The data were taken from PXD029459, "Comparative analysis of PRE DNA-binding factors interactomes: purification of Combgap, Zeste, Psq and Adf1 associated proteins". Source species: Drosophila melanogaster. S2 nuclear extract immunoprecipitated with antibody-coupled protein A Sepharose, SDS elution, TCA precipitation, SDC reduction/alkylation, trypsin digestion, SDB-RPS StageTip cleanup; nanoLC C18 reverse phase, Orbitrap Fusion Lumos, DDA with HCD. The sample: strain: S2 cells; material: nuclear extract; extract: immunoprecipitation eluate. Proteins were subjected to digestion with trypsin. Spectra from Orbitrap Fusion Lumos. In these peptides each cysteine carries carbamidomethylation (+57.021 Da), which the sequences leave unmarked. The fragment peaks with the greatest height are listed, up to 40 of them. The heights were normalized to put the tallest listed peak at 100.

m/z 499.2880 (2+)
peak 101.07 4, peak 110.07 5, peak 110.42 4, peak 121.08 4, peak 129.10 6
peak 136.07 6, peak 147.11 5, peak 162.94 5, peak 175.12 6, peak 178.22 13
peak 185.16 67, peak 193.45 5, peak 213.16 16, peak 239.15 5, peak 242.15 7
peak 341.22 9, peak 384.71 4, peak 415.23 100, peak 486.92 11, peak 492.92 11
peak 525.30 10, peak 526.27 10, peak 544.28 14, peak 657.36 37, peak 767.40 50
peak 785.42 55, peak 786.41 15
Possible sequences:
* VIQLEPGNK, probability 0.99
Mods: none
Chemical formula: C44H76N12O14
Calculated mass: 996.5604 Da
Matched intensity: 79%
Cleavages seen: 5 of 8
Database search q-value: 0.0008
Source protein: FK506-binding protein 59 (Fkbp59, Q9VL78)
Precursor neutral mass: 996.561 Da
Residues the ladder does not order: V1-I2, P6-N8
Fragment ions: immonium Q at 101.07 | y1-H2O at 129.10 | y1 at 147.11 | a2 at 185.16 | b2 at 213.16 | int IQ at 242.15 | b3 at 341.22 | y4 at 415.23 | y5-H2O at 526.27 | y5 at 544.28 | y6 at 657.36 | y7-H2O at 767.40 | y7 at 785.42